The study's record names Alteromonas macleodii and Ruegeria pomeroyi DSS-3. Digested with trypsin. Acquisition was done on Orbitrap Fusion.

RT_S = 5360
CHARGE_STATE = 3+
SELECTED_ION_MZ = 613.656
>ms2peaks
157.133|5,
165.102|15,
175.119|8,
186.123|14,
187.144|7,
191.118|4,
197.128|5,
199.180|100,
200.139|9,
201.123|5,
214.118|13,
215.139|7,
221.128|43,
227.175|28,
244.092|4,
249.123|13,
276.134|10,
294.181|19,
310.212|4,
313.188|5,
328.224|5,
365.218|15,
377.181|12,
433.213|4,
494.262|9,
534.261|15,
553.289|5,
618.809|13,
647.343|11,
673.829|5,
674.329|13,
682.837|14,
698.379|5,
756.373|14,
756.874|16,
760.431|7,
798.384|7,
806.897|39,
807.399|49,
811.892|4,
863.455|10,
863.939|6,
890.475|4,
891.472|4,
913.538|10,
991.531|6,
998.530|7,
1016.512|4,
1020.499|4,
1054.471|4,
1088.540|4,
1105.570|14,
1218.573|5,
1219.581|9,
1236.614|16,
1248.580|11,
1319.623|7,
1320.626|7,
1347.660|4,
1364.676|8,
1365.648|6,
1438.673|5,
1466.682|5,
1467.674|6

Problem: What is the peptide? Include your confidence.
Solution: IITFQMNQNRVEAFK
Match probability: 0.99

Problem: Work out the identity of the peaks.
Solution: 187.144: internal IT-CO; 197.128: internal IT-H2O; 199.180: a2; 215.139: internal IT; 221.128: internal TF-CO; 227.175: b2; 249.123: internal TF; 276.134: internal FQ; 294.181: y2; 310.212: b3-H2O; 328.224: b3; 365.218: y3; 377.181: internal TFQ; 494.262: y4; 553.289: y9^2; 618.809: y10^2; 673.829: y11-H2O^2; 674.329: y11-NH3^2; 682.837: y11^2; 756.373: y12^2; 756.874: y12^2 isotope; 798.384: y13-NH3^2; 806.897: y13^2; 807.399: y13^2 isotope; 991.531: y8; 1088.540: y9-NH3; 1105.570: y9; 1219.581: y10-NH3; 1236.614: y10; 1364.676: y11

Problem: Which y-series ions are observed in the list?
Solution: y2, y3, y4, y8, y9, y10, y11, y12 and y13.

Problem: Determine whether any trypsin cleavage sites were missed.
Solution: Missed cleavage count: 1; located after R10.

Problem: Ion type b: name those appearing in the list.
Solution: b2 and b3.